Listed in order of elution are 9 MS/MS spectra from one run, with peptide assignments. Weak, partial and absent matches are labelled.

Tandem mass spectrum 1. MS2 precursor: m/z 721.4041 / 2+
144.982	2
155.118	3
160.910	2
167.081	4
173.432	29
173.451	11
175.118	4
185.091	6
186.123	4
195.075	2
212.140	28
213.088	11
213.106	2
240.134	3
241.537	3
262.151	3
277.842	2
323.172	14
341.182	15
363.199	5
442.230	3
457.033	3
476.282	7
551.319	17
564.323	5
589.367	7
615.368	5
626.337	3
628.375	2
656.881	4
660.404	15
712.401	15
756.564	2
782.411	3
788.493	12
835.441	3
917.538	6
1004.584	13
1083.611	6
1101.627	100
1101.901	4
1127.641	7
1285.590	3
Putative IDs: {"(+26)-EGKPSEKAILTSR": "50%", "none of these": "50%"}
Peak identities:
144.982	2	unknown
155.118	3	unknown
160.910	2	unknown
167.081	4	unknown
173.432	29	unknown
173.451	11	unknown
175.118	4	y1
185.091	6	a2
186.123	4	internal-GK
195.075	2	b2-H2O
212.140	28	unknown
213.088	11	b2
213.106	2	unknown
240.134	3	unknown
241.537	3	unknown
262.151	3	y2
277.842	2	unknown
323.172	14	b3-H2O
341.182	15	b3
363.199	5	y3
442.230	3	internal-KPSE
457.033	3	unknown
476.282	7	y4
551.319	17	y10^2+
564.323	5	unknown
589.367	7	y5
615.368	5	y11^2+
626.337	3	unknown
628.375	2	unknown
656.881	4	unknown
660.404	15	y6
712.401	15	parent-H2O^2+
756.564	2	unknown
782.411	3	b7
788.493	12	y7
835.441	3	b8-H2O
917.538	6	y8
1004.584	13	y9
1083.611	6	y10-H2O
1101.627	100	y10
1101.901	4	unknown
1127.641	7	unknown
1285.590	3	unknown

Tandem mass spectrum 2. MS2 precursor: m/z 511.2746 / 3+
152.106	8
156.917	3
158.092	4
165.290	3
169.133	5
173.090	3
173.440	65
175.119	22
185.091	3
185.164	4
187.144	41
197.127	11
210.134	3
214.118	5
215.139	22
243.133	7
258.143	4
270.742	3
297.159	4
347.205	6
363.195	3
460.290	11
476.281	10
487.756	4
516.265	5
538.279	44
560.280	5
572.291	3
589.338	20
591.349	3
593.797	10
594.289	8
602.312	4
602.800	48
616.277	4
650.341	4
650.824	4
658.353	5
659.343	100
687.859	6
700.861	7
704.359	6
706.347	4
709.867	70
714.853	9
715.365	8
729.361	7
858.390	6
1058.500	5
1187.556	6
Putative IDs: {"LTLETNRN(deam)EIATR": "98%"}
Peak identities:
152.106	8	unknown
156.917	3	unknown
158.092	4	y1-NH3
165.290	3	unknown
169.133	5	unknown
173.090	3	unknown
173.440	65	unknown
175.119	22	y1
185.091	3	unknown
185.164	4	unknown
187.144	41	a2
197.127	11	b2-H2O
210.134	3	unknown
214.118	5	unknown
215.139	22	b2
243.133	7	internal-LE
258.143	4	unknown
270.742	3	unknown
297.159	4	unknown
347.205	6	y3
363.195	3	unknown
460.290	11	y4
476.281	10	unknown
487.756	4	y8^2+
516.265	5	unknown
538.279	44	y9^2+
560.280	5	unknown
572.291	3	unknown
589.338	20	unknown
591.349	3	unknown
593.797	10	y10-H2O^2+
594.289	8	y10-NH3^2+
602.312	4	unknown
602.800	48	y10^2+
616.277	4	unknown
650.341	4	y11-H2O^2+
650.824	4	y11-NH3^2+
658.353	5	unknown
659.343	100	y11^2+
687.859	6	unknown
700.861	7	y12-H2O^2+
704.359	6	y6
706.347	4	unknown
709.867	70	y12^2+
714.853	9	unknown
715.365	8	unknown
729.361	7	unknown
858.390	6	unknown
1058.500	5	unknown
1187.556	6	unknown

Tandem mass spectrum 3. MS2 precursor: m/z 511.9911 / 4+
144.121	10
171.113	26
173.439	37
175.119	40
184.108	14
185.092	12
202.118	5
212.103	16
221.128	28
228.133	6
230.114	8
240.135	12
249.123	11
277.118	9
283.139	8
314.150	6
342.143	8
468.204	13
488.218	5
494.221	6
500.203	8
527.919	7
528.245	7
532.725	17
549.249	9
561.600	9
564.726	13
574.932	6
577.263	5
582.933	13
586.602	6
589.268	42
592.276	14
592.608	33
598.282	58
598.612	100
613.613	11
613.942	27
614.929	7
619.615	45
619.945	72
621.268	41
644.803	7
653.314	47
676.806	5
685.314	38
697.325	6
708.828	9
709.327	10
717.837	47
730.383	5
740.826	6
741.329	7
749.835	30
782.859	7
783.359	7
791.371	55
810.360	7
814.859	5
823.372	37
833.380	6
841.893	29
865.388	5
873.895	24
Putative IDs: {"AVQTFEKLERM(diox)ENM(ox)DR": "85%", "none of these": "15%"}
Peak identities:
144.121	10	unknown
171.113	26	b2
173.439	37	unknown
175.119	40	y1
184.108	14	unknown
185.092	12	unknown
202.118	5	unknown
212.103	16	unknown
221.128	28	unknown
228.133	6	unknown
230.114	8	unknown
240.135	12	unknown
249.123	11	unknown
277.118	9	unknown
283.139	8	unknown
314.150	6	unknown
342.143	8	unknown
468.204	13	y7-CH4SO^2+
488.218	5	unknown
494.221	6	unknown
500.203	8	y7^2+
527.919	7	unknown
528.245	7	unknown
532.725	17	y8-CH4SO^2+
549.249	9	y12^3+
561.600	9	unknown
564.726	13	y8^2+
574.932	6	unknown
577.263	5	unknown
582.933	13	y13^3+
586.602	6	unknown
589.268	42	y9-CH4SO^2+
592.276	14	unknown
592.608	33	unknown
598.282	58	unknown
598.612	100	unknown
613.613	11	unknown
613.942	27	unknown
614.929	7	unknown
619.615	45	unknown
619.945	72	unknown
621.268	41	y9^2+
644.803	7	unknown
653.314	47	y10-CH4SO^2+
676.806	5	y10-NH3^2+
685.314	38	y10^2+
697.325	6	unknown
708.828	9	unknown
709.327	10	unknown
717.837	47	y11-CH4SO^2+
730.383	5	unknown
740.826	6	y11-H2O^2+
741.329	7	y11-NH3^2+
749.835	30	y11^2+
782.859	7	unknown
783.359	7	unknown
791.371	55	y12-CH4SO^2+
810.360	7	unknown
814.859	5	y12-NH3^2+
823.372	37	y12^2+
833.380	6	unknown
841.893	29	y13-CH4SO^2+
865.388	5	y13-NH3^2+
873.895	24	y13^2+

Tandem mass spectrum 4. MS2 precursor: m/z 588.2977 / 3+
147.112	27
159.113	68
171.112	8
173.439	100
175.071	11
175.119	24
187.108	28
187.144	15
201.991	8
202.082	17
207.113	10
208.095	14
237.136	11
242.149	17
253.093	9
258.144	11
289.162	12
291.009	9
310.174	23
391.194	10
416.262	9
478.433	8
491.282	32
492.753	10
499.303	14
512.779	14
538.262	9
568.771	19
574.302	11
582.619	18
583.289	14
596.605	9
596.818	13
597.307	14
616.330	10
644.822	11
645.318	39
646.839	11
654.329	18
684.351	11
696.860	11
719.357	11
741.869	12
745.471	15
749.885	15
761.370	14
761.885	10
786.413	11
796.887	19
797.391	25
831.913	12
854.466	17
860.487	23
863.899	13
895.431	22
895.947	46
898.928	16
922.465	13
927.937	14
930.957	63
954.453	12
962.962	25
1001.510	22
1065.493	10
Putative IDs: {"(ac)-KAELAERDVHDFYK": "40%", "none of these": "60%"}
Peak identities:
147.112	27	y1
159.113	68	unknown
171.112	8	b1
173.439	100	unknown
175.071	11	unknown
175.119	24	unknown
187.108	28	unknown
187.144	15	unknown
201.991	8	unknown
202.082	17	unknown
207.113	10	unknown
208.095	14	unknown
237.136	11	unknown
242.149	17	b2
253.093	9	unknown
258.144	11	unknown
289.162	12	unknown
291.009	9	unknown
310.174	23	y2
391.194	10	unknown
416.262	9	unknown
478.433	8	unknown
491.282	32	unknown
492.753	10	unknown
499.303	14	unknown
512.779	14	unknown
538.262	9	unknown
568.771	19	unknown
574.302	11	unknown
582.619	18	parent-NH3^3+
583.289	14	unknown
596.605	9	unknown
596.818	13	unknown
597.307	14	unknown
616.330	10	unknown
644.822	11	b11-H2O^2+
645.318	39	b11-NH3^2+
646.839	11	unknown
654.329	18	unknown
684.351	11	b6
696.860	11	y11^2+
719.357	11	unknown
741.869	12	unknown
745.471	15	unknown
749.885	15	unknown
761.370	14	y12^2+
761.885	10	unknown
786.413	11	unknown
796.887	19	y13^2+
797.391	25	y13^2+ 13C
831.913	12	unknown
854.466	17	unknown
860.487	23	unknown
863.899	13	unknown
895.431	22	unknown
895.947	46	unknown
898.928	16	unknown
922.465	13	unknown
927.937	14	unknown
930.957	63	unknown
954.453	12	unknown
962.962	25	unknown
1001.510	22	unknown
1065.493	10	unknown

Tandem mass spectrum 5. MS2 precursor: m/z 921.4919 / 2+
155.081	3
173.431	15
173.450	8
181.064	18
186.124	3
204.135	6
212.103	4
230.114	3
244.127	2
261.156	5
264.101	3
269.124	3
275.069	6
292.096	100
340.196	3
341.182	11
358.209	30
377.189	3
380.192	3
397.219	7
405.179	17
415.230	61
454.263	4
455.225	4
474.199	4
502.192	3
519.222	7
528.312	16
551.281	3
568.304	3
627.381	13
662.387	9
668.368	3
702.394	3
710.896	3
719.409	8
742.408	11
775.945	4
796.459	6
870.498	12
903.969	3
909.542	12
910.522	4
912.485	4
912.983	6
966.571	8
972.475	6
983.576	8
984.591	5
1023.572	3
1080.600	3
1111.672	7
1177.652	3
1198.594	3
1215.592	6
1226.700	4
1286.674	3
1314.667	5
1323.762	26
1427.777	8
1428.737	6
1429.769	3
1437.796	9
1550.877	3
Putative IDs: {"M(diox)QINPDKIKDVIGPGGK": "85%", "none of these": "15%"}
Peak identities:
155.081	3	internal-GP
173.431	15	unknown
173.450	8	unknown
181.064	18	unknown
186.124	3	y2-H2O
204.135	6	y2
212.103	4	internal-NP
230.114	3	unknown
244.127	2	y3-NH3
261.156	5	y3
264.101	3	a2
269.124	3	internal-GPGG
275.069	6	b2-NH3
292.096	100	b2
340.196	3	y4-H2O
341.182	11	y4-NH3
358.209	30	y4
377.189	3	a3
380.192	3	unknown
397.219	7	unknown
405.179	17	b3
415.230	61	y5
454.263	4	internal-PDKI
455.225	4	internal-NPDK
474.199	4	unknown
502.192	3	b4-NH3
519.222	7	b4
528.312	16	y6
551.281	3	unknown
568.304	3	unknown
627.381	13	y7
662.387	9	y13^2+
668.368	3	unknown
702.394	3	unknown
710.896	3	y14-NH3^2+
719.409	8	y14^2+
742.408	11	y8
775.945	4	y15^2+
796.459	6	unknown
870.498	12	y9
903.969	3	unknown
909.542	12	unknown
910.522	4	unknown
912.485	4	parent-H2O^2+
912.983	6	parent-NH3^2+
966.571	8	y10-NH3
972.475	6	b8
983.576	8	y10
984.591	5	unknown
1023.572	3	unknown
1080.600	3	unknown
1111.672	7	y11
1177.652	3	unknown
1198.594	3	b10-NH3
1215.592	6	b10
1226.700	4	y12
1286.674	3	a11
1314.667	5	b11
1323.762	26	y13
1427.777	8	b12
1428.737	6	unknown
1429.769	3	unknown
1437.796	9	y14
1550.877	3	y15

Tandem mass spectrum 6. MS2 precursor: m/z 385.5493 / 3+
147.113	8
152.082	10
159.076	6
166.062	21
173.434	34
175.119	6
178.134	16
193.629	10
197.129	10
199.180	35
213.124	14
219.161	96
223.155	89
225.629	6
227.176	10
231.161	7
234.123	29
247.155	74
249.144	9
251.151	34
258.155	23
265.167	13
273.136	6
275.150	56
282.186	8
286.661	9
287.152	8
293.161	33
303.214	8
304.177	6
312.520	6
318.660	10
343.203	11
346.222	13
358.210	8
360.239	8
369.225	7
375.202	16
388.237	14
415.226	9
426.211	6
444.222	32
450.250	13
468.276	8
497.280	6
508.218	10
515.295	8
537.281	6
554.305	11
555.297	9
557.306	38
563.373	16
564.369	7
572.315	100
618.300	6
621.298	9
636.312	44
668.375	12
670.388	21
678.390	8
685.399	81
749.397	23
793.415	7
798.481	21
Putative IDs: {"(ac)-IHILGEM(ox)RK": "40%", "none of these": "60%"}
Peak identities:
147.113	8	y1
152.082	10	unknown
159.076	6	unknown
166.062	21	unknown
173.434	34	unknown
175.119	6	unknown
178.134	16	unknown
193.629	10	y3-CH4SO^2+
197.129	10	unknown
199.180	35	unknown
213.124	14	unknown
219.161	96	unknown
223.155	89	unknown
225.629	6	y3^2+
227.176	10	unknown
231.161	7	unknown
234.123	29	unknown
247.155	74	unknown
249.144	9	unknown
251.151	34	unknown
258.155	23	unknown
265.167	13	a2
273.136	6	unknown
275.150	56	b2-H2O
282.186	8	unknown
286.661	9	y5-CH4SO^2+
287.152	8	unknown
293.161	33	b2
303.214	8	y2
304.177	6	unknown
312.520	6	unknown
318.660	10	y5^2+
343.203	11	y6-CH4SO^2+
346.222	13	unknown
358.210	8	unknown
360.239	8	unknown
369.225	7	unknown
375.202	16	y6^2+
388.237	14	b3-H2O
415.226	9	unknown
426.211	6	unknown
444.222	32	unknown
450.250	13	y3
468.276	8	unknown
497.280	6	unknown
508.218	10	unknown
515.295	8	y4-CH4SO
537.281	6	unknown
554.305	11	unknown
555.297	9	unknown
557.306	38	unknown
563.373	16	unknown
564.369	7	unknown
572.315	100	y5-CH4SO
618.300	6	y5-H2O
621.298	9	unknown
636.312	44	y5
668.375	12	unknown
670.388	21	unknown
678.390	8	unknown
685.399	81	y6-CH4SO
749.397	23	y6
793.415	7	unknown
798.481	21	y7-CH4SO

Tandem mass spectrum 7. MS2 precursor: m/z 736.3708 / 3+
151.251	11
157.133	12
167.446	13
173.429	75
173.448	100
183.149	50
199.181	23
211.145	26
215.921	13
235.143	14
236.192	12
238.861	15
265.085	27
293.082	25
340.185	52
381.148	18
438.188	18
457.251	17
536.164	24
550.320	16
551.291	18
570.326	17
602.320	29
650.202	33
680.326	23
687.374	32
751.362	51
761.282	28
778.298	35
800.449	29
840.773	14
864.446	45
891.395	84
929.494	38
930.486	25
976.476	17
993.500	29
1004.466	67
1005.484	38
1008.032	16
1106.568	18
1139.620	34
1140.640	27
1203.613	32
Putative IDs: {"M(diox)EENNKILPIEIAEEM(ox)KK": "90%"}
Peak identities:
151.251	11	unknown
157.133	12	unknown
167.446	13	unknown
173.429	75	unknown
173.448	100	unknown
183.149	50	internal-LP-CO
199.181	23	unknown
211.145	26	internal-LP
215.921	13	unknown
235.143	14	unknown
236.192	12	unknown
238.861	15	unknown
265.085	27	a2
293.082	25	b2
340.185	52	internal-PIE
381.148	18	b6-NH3^2+
438.188	18	unknown
457.251	17	unknown
536.164	24	b4
550.320	16	unknown
551.291	18	y4
570.326	17	unknown
602.320	29	y10^2+
650.202	33	b5
680.326	23	y5
687.374	32	unknown
751.362	51	y6
761.282	28	b6-NH3
778.298	35	b6
800.449	29	y7-CH4SO
840.773	14	unknown
864.446	45	y7
891.395	84	b7
929.494	38	y8-CH4SO
930.486	25	unknown
976.476	17	y8-NH3
993.500	29	y8
1004.466	67	b8
1005.484	38	unknown
1008.032	16	unknown
1106.568	18	y9
1139.620	34	y10-CH4SO
1140.640	27	unknown
1203.613	32	y10

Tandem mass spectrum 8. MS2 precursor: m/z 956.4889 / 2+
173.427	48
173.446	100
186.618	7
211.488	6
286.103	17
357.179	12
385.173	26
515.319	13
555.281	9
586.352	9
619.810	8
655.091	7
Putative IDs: {"(+26)-SGDVVAVTGDGINDAPALSK": "40%", "none of these": "60%"}
Peak identities:
173.427	48	unknown
173.446	100	unknown
186.618	7	unknown
211.488	6	unknown
286.103	17	b3
357.179	12	a4
385.173	26	b4
515.319	13	y5
555.281	9	b6
586.352	9	y6
619.810	8	unknown
655.091	7	unknown

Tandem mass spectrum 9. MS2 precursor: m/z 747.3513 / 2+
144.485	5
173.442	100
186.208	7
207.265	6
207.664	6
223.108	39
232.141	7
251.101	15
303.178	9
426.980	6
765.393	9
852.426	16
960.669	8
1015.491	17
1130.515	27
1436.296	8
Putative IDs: {"SYIDYSM(diox)SVIAGR": "85%", "none of these": "15%"}
Peak identities:
144.485	5	unknown
173.442	100	unknown
186.208	7	unknown
207.265	6	unknown
207.664	6	unknown
223.108	39	a2
232.141	7	y2
251.101	15	b2
303.178	9	y3
426.980	6	unknown
765.393	9	y7
852.426	16	y8
960.669	8	unknown
1015.491	17	y9
1130.515	27	y10
1436.296	8	unknown

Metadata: The analysed material came from Clostridioides difficile 630. RNA-binding proteins of Clostridium difficile strain 630 were captured from cell lysate with biotinylated bait RNAs on streptavidin beads and identified by mass spectrometry. Sample conditions: strain: 630; material: cell lysate; extract: RNA-bait pull-down eluate (streptavidin beads). The proteins underwent trypsin digestion. Fragmentation was carried out by HCD, with Orbitrap Fusion as the instrument.